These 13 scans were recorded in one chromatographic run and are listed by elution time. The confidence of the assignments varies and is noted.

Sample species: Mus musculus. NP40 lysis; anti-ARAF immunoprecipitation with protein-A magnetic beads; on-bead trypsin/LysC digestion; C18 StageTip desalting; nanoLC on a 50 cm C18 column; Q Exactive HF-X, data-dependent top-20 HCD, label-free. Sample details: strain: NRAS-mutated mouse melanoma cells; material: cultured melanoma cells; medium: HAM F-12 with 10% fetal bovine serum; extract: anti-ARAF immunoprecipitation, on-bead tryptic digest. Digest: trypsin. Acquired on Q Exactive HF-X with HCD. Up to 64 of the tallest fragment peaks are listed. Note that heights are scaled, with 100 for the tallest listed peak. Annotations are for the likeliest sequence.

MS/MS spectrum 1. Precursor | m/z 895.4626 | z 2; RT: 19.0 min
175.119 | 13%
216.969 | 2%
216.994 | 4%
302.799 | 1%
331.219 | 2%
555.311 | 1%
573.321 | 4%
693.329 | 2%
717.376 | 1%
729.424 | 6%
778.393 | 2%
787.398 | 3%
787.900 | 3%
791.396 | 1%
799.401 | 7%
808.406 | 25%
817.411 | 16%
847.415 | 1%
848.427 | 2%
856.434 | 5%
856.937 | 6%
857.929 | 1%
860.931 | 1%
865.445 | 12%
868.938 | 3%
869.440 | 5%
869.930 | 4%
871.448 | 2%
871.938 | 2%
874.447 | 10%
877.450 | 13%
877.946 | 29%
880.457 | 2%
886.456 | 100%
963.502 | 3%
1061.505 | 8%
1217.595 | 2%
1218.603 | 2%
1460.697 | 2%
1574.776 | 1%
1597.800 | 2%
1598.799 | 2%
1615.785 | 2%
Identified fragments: precursor-H2O^2 (886.456); b14^2 (808.406); y1 (175.119); b10 (1061.505); b14-H2O^2 (799.401); y5 (729.424); y4 (573.321); b14 (1615.785); b6 (693.329); y2 (331.219); b11+i (1218.603); b11 (1217.595); b14-NH3 (1598.799); b14-H2O (1597.800); b8 (847.415); y4-H2O (555.311)
Suggested sequence: SFSSQRPGVDRQNRR (fairly confident); alternatively RSFSSQRPGVDRQNR (doubtful)
Calculated mass: 1788.9092 Da
Error: +0.8 ppm

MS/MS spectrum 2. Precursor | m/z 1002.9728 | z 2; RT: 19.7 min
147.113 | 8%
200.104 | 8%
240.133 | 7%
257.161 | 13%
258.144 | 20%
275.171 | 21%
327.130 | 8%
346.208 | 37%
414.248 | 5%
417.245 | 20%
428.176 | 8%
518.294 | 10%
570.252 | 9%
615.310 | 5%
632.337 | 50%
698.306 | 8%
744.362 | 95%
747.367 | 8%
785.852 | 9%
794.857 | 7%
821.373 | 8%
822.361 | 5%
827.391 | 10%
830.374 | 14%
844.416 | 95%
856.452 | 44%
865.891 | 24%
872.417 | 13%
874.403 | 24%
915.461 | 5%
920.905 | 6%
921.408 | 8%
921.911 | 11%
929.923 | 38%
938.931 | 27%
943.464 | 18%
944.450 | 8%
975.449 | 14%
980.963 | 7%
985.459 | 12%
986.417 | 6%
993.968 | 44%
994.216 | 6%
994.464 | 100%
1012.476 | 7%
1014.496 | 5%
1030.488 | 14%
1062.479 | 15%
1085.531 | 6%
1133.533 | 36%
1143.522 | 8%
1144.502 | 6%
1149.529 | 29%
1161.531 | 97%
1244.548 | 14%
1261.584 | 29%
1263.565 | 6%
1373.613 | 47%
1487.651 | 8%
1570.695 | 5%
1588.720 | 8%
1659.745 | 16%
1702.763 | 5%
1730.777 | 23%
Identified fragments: precursor-NH3^2 (994.464); b10 (1161.531); b6 (744.362); y8 (844.416); y6 (632.337); b12 (1373.613); precursor-H2O^2 (993.968); b17^2 (929.923); y3 (346.208); y11 (1133.533); y12 (1261.584); y17^2 (938.931); b16^2 (865.891); y16^2 (874.403); b16 (1730.777); y2 (275.171); y4 (417.245); b2 (258.144); b8 (943.464); b15 (1659.745); y10 (1062.479); y12-NH3 (1244.548); y9 (975.449); b9 (1030.488); b15^2 (830.374); b7 (872.417); y2-H2O (257.161); b17-NH3^2+i (921.911); y8-NH3 (827.391); y5 (518.294); b14-H2O^2 (785.852); int(PDNTAA) (570.252); b15-H2O^2 (821.373); b13 (1487.651); int(QA) (200.104); int(PDN) (327.130); y1 (147.113); b17-NH3^2 (921.408); int(PDNT) (428.176); b14 (1588.720); b10-H2O (1143.522); y7 (747.367); b9-H2O (1012.476); b14^2 (794.857); b2-H2O (240.133); b10-NH3 (1144.502); b17-H2O^2 (920.905); a8 (915.461); y6-NH3 (615.310); b3 (414.248); b14-H2O (1570.695)
Suggested sequence: KERNTDQASMPDNTAAQK (confident)
Calculated mass: 2003.9331 Da
Error: -1.0 ppm

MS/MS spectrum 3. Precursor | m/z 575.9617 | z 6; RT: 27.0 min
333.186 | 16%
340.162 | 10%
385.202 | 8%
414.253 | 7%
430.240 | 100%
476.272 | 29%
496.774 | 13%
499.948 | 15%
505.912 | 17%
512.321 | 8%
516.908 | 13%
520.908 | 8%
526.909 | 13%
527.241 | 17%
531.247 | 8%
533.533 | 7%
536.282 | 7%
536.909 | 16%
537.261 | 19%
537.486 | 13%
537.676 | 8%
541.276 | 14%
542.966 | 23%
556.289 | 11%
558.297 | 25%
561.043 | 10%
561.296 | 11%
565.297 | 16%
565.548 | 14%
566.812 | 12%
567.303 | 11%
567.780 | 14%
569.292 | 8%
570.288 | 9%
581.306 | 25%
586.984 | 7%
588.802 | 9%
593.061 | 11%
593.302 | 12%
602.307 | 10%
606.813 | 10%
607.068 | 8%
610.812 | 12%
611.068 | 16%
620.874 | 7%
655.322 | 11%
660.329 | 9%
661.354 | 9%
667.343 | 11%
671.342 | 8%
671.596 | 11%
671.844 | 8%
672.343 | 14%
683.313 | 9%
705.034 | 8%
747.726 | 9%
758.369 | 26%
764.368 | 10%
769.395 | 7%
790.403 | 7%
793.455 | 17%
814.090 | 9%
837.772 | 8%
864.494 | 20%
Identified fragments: y4 (430.240); b14^3 (476.272); b17^3 (581.306); y5 (558.297); b16^3 (542.966); y3 (333.186); b15^3 (499.948); y5-NH3 (541.276); y6 (672.343); y6-NH3 (655.322); int(PNQ) (340.162); b23^3 (814.090); b21^3 (747.726); y7^2 (385.202); b20^3 (705.034); b24^3 (837.772); y7 (769.395); b12^2 (620.874); b12^3 (414.253); b22^3 (790.403)
Suggested sequence: RGPARPRPAPAIGEAEDKENQQAANGPNQPSAR (fairly confident)
Calculated mass: 3449.7261 Da
Error: +0.1 ppm

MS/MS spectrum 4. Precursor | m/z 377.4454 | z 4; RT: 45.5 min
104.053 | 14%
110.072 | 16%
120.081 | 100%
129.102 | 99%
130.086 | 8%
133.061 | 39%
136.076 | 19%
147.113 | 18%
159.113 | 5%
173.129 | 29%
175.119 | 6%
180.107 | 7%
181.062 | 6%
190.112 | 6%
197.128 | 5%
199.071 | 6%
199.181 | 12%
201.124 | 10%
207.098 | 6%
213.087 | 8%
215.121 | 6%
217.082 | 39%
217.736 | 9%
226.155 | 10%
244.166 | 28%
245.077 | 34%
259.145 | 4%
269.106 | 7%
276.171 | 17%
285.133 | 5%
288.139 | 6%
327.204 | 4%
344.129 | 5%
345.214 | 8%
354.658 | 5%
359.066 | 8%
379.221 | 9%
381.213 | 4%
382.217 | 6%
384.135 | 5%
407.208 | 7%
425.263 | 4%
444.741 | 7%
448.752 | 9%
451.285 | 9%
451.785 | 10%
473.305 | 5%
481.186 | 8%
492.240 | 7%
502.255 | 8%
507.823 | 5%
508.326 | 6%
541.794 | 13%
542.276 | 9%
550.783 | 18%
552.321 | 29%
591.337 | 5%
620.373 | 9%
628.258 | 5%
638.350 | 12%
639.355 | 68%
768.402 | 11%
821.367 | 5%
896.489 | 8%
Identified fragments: immonium F (120.081); y1-H2O (129.102); y2 (244.166); y9^2 (550.783); y1 (147.113); b2 (276.171); immonium H (110.072); immonium M (104.053); y2-H2O (226.155); y6^2 (379.221); y5 (620.373); y1-NH3 (130.086); y8^2 (502.255); int(PDMH) (481.186); y3 (345.214); y7^2 (444.741); b3 (407.208); int(PDMHF) (628.258); int(MPD) (344.129); int(DMH) (384.135); y4 (473.305); b2-NH3 (259.145); y3-H2O (327.204)
Suggested sequence: FKMPDMHFKTPK (confident)
Calculated mass: 1505.7523 Da
Error: +0.1 ppm

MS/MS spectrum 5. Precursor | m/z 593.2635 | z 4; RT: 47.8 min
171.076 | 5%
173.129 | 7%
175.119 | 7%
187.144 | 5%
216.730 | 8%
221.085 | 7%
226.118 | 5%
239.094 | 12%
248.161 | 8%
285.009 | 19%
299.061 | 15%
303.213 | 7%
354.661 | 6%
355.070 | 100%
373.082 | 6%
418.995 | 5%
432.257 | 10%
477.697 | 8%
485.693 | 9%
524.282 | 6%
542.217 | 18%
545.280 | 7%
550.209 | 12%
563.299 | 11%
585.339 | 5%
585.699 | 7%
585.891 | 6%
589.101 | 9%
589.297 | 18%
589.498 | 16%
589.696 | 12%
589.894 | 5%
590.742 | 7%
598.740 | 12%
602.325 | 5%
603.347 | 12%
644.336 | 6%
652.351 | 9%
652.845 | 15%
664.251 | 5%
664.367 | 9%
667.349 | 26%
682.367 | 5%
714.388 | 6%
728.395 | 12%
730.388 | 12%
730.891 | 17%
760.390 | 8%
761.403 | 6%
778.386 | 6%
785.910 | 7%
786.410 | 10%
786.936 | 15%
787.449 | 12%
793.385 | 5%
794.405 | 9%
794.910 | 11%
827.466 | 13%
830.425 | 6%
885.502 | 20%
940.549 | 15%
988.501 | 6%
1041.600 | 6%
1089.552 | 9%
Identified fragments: y5 (667.349); b9^2 (542.217); y5-CH4SO (603.347); b8^2 (477.697); b10^2 (590.742); y6-NH3 (778.386); b6^2 (354.661); b11^2 (664.251)
Suggested sequence: RNGHNEMDEPM(ox)FTQPLM(ox)YK (leaning); alternatively RNGHNEM(ox)DEPMFTQPLM(ox)YK (doubtful)

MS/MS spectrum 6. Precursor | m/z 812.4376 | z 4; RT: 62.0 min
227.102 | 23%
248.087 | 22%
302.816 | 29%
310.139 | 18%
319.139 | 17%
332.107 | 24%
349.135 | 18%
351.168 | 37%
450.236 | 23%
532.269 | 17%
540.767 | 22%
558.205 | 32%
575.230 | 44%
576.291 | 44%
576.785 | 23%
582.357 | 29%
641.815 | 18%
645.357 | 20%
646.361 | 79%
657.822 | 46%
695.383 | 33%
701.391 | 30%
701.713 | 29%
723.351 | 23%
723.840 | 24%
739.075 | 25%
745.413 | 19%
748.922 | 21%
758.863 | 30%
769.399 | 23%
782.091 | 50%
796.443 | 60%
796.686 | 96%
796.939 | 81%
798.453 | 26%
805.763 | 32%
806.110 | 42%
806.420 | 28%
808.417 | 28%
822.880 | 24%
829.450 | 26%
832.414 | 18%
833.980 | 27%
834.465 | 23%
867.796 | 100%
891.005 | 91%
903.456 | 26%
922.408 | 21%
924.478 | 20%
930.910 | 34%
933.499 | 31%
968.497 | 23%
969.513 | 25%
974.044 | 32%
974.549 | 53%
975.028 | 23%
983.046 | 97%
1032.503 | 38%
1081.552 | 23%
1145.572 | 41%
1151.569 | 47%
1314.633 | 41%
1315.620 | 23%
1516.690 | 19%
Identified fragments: b24^3 (867.796); b18^2 (983.046); b16^2 (891.005); y6 (646.361); b18-NH3^2 (974.549); b21^3 (782.091); y11 (1145.572); y10 (1032.503); y3 (351.168); b22^3 (805.763); b18-H2O^2 (974.044); b19^3 (701.391); y6-CH4SO (582.357); b15^2 (833.980); b14^2 (798.453); b23^3 (829.450); y9 (903.456); b20^3 (739.075); b8 (969.513); y4 (450.236); y10-CH4SO (968.497); b13^2 (748.922); y12^2 (641.815); y8 (832.414)
Suggested sequence: INRVTDRNITLSLVANPSHLEAADPVVM(ox)GK (fairly confident)
Calculated mass: 3245.7190 Da
Error: +0.7 ppm

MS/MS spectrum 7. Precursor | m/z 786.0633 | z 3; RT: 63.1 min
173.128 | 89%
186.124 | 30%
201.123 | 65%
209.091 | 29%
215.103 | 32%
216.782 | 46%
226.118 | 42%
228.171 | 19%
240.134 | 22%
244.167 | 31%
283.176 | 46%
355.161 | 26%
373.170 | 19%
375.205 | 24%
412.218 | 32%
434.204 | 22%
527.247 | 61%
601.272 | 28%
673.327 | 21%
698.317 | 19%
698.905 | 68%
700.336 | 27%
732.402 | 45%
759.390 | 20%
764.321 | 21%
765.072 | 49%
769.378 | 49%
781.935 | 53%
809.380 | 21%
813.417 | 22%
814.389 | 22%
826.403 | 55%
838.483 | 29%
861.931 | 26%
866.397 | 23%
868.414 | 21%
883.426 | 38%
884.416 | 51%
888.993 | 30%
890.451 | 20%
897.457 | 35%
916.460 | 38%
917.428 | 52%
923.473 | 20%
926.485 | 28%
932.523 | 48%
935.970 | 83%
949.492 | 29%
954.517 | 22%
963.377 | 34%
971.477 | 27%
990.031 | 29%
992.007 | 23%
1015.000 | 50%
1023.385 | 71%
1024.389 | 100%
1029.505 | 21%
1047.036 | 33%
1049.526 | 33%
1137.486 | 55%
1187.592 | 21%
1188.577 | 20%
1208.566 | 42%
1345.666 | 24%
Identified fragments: y16^2 (935.970); y18^2 (1015.000); b2 (215.103); y2 (244.167); y17^2 (971.477); b14-H2O^2 (700.336); y3 (375.205); y11 (1345.666); b12-H2O (1187.592)
Suggested sequence: VDISAPDVDVHGPDWHLKMPK (fairly confident)
Calculated mass: 2355.1682 Da
Error: -0.0 ppm

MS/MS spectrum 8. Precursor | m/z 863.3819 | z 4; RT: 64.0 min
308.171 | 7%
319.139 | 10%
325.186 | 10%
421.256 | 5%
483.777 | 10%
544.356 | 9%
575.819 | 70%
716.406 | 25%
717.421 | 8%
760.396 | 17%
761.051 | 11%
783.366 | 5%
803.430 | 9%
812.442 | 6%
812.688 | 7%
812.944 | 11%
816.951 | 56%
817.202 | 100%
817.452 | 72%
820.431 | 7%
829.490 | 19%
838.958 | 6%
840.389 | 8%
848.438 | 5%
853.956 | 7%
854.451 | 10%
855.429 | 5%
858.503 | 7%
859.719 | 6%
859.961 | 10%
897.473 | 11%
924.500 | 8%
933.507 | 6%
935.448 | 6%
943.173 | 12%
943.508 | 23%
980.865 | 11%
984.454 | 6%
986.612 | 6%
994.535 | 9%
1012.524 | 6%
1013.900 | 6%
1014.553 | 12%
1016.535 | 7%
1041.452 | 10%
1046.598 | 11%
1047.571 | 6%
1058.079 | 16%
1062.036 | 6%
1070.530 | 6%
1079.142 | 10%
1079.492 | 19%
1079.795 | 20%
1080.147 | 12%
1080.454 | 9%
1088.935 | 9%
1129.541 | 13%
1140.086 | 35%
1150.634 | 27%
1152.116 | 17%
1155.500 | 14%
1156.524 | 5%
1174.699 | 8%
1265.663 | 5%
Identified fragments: y14 (1155.500); y31^3 (1079.142); y12 (1041.452); y13-H2O (1080.454); y9 (840.389); y11 (984.454); y8 (783.366)
Suggested sequence: SQDDAMVDYFFQRQHGEQLGGGGSGGGGYNTSK (tentative)

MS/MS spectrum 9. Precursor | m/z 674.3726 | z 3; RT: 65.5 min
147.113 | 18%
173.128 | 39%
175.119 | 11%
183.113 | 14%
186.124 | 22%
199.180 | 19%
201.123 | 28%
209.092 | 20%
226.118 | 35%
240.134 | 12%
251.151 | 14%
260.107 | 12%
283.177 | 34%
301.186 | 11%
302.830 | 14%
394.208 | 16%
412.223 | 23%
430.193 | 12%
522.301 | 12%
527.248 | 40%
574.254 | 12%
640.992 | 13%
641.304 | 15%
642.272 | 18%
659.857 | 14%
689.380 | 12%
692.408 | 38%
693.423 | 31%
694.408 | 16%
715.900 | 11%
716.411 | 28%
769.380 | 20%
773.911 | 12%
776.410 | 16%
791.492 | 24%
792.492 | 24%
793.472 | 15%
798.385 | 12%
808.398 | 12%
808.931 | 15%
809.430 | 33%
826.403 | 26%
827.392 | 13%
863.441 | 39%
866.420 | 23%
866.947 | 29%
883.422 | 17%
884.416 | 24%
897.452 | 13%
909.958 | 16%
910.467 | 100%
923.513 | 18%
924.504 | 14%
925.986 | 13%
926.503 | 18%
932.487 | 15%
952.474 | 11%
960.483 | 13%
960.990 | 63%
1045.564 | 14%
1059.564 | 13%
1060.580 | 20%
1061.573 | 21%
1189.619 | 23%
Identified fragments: y9 (863.441); y1 (147.113); y8 (776.410); b8-NH3^2 (394.208); b9 (932.487); b10 (1045.564); y18^2 (925.986); y7 (689.380)
Suggested sequence: VAFVSRGSQLLSSGSDGLLK (fairly confident)
Calculated mass: 2020.0953 Da
Error: +0.3 ppm

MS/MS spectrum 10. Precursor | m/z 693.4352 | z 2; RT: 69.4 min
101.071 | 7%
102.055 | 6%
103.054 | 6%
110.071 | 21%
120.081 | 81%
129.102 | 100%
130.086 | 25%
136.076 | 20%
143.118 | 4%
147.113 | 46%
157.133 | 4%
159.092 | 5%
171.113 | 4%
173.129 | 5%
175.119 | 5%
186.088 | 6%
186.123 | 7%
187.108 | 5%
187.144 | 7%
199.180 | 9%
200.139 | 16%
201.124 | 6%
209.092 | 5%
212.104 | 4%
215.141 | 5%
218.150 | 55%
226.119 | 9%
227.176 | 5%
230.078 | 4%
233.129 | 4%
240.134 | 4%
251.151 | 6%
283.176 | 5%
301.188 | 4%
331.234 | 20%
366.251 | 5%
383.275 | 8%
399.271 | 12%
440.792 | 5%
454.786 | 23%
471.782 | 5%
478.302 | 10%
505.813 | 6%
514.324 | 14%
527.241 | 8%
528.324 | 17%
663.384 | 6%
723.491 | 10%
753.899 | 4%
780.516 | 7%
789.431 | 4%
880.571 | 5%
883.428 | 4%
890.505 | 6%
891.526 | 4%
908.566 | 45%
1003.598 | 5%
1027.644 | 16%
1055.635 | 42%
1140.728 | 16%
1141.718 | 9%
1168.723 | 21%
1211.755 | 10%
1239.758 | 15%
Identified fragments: y1-H2O (129.102); immonium F (120.081); y2 (218.150); y1 (147.113); b9 (908.566); b10 (1055.635); y1-NH3 (130.086); b9^2 (454.786); b11 (1168.723); y3 (331.234); b10^2 (528.324); y2-H2O (200.139); a11 (1140.728); a10 (1027.644); b12 (1239.758); y4 (478.302); b7 (723.491); a12 (1211.755); a2 (199.180); b3 (383.275); b8 (780.516); immonium Q (101.071); y2-NH3 (201.124); y6 (663.384); y9 (890.505); int(GQ) (186.088); b2 (227.176); y10 (1003.598); a9 (880.571); b3-NH3 (366.251); int(LG-CO) (143.118); int(LG) (171.113)
Suggested sequence: LLRLGGIGQFLAK (confident)
Calculated mass: 1384.8555 Da
Error: +0.3 ppm

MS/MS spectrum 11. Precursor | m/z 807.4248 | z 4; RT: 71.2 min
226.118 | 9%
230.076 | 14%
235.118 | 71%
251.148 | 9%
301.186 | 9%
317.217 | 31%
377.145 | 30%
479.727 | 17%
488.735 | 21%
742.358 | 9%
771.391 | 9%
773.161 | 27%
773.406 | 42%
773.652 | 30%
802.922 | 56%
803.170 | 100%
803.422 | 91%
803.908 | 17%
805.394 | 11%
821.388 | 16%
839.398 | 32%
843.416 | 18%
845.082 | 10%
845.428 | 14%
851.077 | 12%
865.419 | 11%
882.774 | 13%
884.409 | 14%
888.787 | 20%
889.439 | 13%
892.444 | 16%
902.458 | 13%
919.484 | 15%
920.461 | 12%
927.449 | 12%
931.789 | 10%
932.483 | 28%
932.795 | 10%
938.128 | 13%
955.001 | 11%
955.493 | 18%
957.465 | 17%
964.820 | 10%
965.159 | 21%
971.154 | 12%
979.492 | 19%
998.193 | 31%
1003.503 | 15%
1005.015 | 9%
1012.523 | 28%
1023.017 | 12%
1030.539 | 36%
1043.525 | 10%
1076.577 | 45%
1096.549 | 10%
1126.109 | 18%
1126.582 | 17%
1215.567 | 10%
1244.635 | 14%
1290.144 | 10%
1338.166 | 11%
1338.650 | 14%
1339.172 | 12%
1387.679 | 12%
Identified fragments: precursor-NH3^4 (803.170); precursor-NH3^4+i (803.422); b2 (235.118); precursor-H2O^4 (802.922); y20^2 (1076.577); y29^4+i (773.406); y29^3 (1030.539); b8 (839.398); y3 (317.217); y28^3 (998.193); y29^4+2i (773.652); y19^2 (1012.523); y29^4 (773.161); b9^2 (488.735); b25^3 (888.787); y21^2 (1126.109); b9-H2O^2 (479.727); b8-H2O (821.388); y17^2 (919.484); b24^3 (851.077); y18^2 (955.001)
Suggested sequence: HPGSFDVVHVKDANGNSFATRLSNIFVIGK (fairly confident)
Calculated mass: 3225.6683 Da
Error: +0.5 ppm

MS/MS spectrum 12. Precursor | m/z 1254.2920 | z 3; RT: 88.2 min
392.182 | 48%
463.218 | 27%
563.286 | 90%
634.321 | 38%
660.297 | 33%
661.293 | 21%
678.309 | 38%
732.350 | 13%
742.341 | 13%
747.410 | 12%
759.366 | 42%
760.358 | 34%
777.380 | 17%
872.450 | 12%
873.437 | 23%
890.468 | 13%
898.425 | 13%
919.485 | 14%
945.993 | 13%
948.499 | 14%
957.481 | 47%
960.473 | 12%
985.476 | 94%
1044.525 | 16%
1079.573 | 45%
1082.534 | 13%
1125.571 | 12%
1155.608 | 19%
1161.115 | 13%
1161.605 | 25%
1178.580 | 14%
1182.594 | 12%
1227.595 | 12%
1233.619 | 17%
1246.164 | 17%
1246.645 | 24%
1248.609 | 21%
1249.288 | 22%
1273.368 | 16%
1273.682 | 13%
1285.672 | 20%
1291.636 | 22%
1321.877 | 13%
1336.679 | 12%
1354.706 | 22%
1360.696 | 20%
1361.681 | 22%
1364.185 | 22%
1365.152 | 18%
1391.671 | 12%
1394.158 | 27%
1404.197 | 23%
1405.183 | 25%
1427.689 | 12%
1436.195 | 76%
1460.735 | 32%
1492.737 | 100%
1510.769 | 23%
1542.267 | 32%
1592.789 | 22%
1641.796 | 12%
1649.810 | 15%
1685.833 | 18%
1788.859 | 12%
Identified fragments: y28^2 (1492.737); y5 (563.286); y27^2 (1436.195); b3 (392.182); y20^2 (1079.573); b7-H2O (759.366); y6 (634.321); b6 (678.309); b7-NH3 (760.358); b6-H2O (660.297); y29^2 (1542.267); b4 (463.218); y11 (1161.605); b8-NH3 (873.437); b24-H2O^2 (1291.636); y25^2 (1364.185); y30^2 (1592.789); precursor-NH3^3 (1248.609); b6-NH3 (661.293); b25^2 (1365.152); b7 (777.380); y31^2 (1649.810); y9 (919.485); y21^2 (1161.115); b8 (890.468); y17^2 (945.993); b8-H2O (872.450); b9-NH3 (960.473); y7 (747.410); b23-H2O^2 (1227.595); y27-NH3^2 (1427.689)
Suggested sequence: DLYANTVLSGGTTM(ox)YPGIADRMQKEITALAPSTMK (tentative); alternatively DLYANTVLSGGTTM(ox)YPGLADRMQKEITALAPSTMK (tentative)

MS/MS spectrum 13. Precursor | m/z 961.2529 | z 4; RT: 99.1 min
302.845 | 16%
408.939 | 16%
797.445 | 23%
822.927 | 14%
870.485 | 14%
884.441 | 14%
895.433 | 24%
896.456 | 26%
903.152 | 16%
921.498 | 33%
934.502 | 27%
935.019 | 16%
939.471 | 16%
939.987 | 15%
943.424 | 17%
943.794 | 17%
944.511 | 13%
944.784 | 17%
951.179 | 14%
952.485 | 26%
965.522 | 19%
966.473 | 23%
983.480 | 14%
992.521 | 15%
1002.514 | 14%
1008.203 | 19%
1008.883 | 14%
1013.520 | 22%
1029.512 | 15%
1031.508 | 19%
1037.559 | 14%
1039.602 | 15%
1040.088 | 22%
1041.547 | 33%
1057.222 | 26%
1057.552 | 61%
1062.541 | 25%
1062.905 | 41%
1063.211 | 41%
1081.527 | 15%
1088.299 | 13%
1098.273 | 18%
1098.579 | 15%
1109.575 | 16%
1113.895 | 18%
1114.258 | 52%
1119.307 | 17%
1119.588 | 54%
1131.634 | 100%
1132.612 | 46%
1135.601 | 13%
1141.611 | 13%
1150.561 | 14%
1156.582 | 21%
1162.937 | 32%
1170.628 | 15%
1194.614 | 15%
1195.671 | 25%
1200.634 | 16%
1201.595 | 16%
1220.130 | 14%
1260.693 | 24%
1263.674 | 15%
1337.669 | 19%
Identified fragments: y21^2 (1131.634); y28^3+i (1057.552); y25^3 (921.498); y31^3 (1162.937); y17^2 (934.502); y28^3 (1057.222); y22^2 (1195.671); y22^3 (797.445); y27^3 (1008.203); y32^3 (1200.634); y19^2 (1039.602); y16^2 (870.485)
Suggested sequence: ELLM(ox)GIFEMGWEKPSPIQEESIPIALSGRDILAR (tentative); alternatively ELLMGIFEM(ox)GWEKPSPIQEESIPIALSGRDILAR (tentative)